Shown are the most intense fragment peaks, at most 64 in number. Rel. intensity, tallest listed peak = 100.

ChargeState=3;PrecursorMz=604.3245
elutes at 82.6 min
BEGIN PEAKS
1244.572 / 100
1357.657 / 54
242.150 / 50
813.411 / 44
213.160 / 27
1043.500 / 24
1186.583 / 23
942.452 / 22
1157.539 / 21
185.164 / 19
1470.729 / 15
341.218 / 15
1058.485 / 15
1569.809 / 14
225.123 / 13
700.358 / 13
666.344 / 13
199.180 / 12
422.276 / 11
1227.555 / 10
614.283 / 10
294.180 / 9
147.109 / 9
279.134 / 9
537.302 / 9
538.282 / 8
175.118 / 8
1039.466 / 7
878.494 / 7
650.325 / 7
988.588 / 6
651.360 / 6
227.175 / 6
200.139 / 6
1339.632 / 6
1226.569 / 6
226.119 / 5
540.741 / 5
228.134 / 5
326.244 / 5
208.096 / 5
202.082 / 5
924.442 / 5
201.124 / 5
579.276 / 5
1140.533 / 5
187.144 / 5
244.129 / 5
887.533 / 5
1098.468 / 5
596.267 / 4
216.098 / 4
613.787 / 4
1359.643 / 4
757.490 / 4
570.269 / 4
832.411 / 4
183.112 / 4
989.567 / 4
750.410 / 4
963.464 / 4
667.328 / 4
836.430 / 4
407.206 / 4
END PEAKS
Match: LQVLLSNTEFEDKFK
Conf.: 0.99
Close rivals: none close
Modified residues: none; Chemical formula: C83H131N19O26; Precursor error: +0.2 ppm; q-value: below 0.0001; Observed mass: 1809.952 Da
Fragment matches:
ion	m/z
LS-H2O internal	183.112
VL-CO internal	185.164
LL-CO internal	199.180
QV-CO internal	200.139
LS internal	201.124
SN internal	202.082
VL internal	213.160
NT internal	216.098
b2-NH3	225.123
LL internal	227.175
QV internal	228.134
b2	242.150
DK internal	244.129
y2	294.180
VLL internal	326.244
b3	341.218
y6^2	407.206
y3	422.276
y4	537.302
y9-H2O^2	570.269
y9^2	579.276
y10-H2O^2	613.787
y10-NH3^2	614.283
y5	666.344
y6	813.411
y7-H2O	924.442
y7	942.452
y8	1043.500
y9	1157.539
y10-H2O	1226.569
y10-NH3	1227.555
y10	1244.572
y11-H2O	1339.632
y11	1357.657
y12	1470.729
y13	1569.809

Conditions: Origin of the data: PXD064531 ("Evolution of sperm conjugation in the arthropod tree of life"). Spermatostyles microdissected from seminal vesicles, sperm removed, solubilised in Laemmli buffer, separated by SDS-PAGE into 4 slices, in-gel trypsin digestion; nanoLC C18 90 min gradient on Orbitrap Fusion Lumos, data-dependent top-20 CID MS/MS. Enzymatic digestion was performed using trypsin. Measured on Orbitrap Fusion Lumos.